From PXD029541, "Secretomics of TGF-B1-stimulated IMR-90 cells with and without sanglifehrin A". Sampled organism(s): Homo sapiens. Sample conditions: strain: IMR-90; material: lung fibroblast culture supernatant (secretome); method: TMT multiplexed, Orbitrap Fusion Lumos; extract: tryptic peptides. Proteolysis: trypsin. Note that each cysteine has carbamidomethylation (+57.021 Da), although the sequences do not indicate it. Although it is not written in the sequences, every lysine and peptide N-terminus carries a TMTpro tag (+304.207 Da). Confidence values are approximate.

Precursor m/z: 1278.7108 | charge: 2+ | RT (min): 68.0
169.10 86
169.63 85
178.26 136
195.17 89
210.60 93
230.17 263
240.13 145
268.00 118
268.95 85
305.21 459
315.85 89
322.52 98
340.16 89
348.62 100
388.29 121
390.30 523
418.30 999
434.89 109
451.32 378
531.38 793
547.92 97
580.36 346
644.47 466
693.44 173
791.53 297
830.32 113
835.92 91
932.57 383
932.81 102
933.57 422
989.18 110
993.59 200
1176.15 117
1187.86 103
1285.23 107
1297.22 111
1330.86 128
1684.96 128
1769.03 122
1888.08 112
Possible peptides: no reliable match
Precursor neutral mass: 2555.407 Da